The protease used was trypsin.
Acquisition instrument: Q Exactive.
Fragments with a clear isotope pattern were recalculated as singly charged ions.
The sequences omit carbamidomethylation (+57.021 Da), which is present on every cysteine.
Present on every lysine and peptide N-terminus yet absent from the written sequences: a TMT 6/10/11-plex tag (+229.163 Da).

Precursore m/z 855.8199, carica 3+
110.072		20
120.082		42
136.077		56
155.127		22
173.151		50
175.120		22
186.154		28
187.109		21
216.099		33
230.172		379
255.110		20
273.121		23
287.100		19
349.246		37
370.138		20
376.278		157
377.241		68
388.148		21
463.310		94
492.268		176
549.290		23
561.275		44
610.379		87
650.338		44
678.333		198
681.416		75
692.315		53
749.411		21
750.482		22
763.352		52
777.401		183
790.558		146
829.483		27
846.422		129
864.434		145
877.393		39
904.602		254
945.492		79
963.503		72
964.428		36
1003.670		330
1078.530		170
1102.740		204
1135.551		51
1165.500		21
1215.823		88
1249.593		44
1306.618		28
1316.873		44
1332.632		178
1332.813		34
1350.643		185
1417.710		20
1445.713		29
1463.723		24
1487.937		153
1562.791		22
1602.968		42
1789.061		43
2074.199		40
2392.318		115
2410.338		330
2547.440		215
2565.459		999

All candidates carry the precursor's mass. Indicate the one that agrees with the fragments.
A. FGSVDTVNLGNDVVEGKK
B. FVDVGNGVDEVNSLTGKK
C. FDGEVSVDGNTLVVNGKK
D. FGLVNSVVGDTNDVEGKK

Candidate C, FDGEVSVDGNTLVVNGKK. The b and y ion matches total 3 for A, 3 for B, 24 for C and 3 for D.

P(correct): 99%
Peak assignments:
376.28	y1
790.56	y3
904.60	y4
1003.67	y5
1102.74	y6
1215.82	y7
1316.87	y8
1487.94	y10
1602.97	y11
1789.06	y13
2074.20	y16
377.24	b1
492.27	b2
549.29	b3
678.33	b4
777.40	b5
864.43	b6
963.50	b7
1078.53	b8
1135.55	b9
1249.59	b10
1350.64	b11
1463.72	b12
1562.79	b13
846.42	b6-H2O
945.49	b7-H2O
1332.63	b11-H2O
1445.71	b12-H2O
349.25	a1
650.34	a4
749.41	a5
2565.46	prec
187.11	VS internal
216.10	NT internal
255.11	GNT-H2O internal
273.12	GNT internal
287.10	DGN internal
388.15	DGNT internal
120.08	immonium F
230.17	tag ion